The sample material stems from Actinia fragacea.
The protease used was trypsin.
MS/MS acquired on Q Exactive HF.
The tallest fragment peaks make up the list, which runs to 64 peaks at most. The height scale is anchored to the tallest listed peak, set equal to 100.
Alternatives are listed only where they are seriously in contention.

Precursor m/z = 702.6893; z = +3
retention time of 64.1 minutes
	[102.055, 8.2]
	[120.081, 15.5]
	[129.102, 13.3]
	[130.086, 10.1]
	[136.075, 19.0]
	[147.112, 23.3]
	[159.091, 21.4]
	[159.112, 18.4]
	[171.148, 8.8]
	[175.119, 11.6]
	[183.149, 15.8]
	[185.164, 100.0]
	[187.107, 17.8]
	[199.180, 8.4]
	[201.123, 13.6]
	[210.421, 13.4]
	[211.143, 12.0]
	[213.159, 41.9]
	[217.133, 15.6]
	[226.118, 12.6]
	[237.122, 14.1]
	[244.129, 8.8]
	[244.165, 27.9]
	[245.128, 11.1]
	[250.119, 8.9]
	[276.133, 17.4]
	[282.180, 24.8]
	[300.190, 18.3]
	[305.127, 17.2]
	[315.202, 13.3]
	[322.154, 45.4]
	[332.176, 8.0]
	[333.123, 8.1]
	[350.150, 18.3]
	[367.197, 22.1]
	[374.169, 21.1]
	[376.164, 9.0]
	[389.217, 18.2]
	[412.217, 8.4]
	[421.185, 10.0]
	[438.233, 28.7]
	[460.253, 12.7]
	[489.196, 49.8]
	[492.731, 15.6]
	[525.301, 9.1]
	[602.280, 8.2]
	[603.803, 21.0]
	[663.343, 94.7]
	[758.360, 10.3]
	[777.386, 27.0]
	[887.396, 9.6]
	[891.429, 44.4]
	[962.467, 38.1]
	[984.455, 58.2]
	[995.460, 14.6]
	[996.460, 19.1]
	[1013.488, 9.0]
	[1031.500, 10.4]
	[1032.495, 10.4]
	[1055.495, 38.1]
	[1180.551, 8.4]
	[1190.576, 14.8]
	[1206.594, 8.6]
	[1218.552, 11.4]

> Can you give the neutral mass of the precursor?
A neutral mass of 2105.046 Da follows from (m/z − 1.00728) × 3.

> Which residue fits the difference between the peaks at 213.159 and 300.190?
The residue matching the gap of 87.031 is serine (S), residue mass 87.032.

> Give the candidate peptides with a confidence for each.
1. VISVGSPFEDLANNPQAGYK: confident

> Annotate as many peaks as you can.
{"a2": 185.164, "y6": 663.343, "internal PFED": 489.196, "y8": 891.429, "b2": 213.159, "y9": 962.467, "y4": 438.233, "y7": 777.386, "b3-H2O": 282.180, "y1": 147.112, "y3": 367.197, "internal PFE": 374.169, "imm(Y)": 136.075, "internal SV-CO": 159.112, "b3": 300.190, "internal SV": 187.107, "internal PF-CO": 217.133, "imm(F)": 120.081, "y11": 1190.576, "internal IS": 201.123, "y1-H2O": 129.102, "internal PQ": 226.118, "internal PF": 245.128, "b10 iso1": 1032.495, "b10": 1031.500, "y1-NH3": 130.086, "b6-H2O": 525.301, "b10-H2O": 1013.488, "internal SVG": 244.129, "internal PFEDL": 602.280, "imm(E)": 102.055, "y6^2+": 332.176}

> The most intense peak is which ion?
m/z 185.164 is due to a2, that is, the first 2 residues (VI), charge 1+, minus CO.

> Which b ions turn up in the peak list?
b2, b3 and b10.

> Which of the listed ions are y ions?
y1, y3, y4, y6, y7, y8, y9 and y11.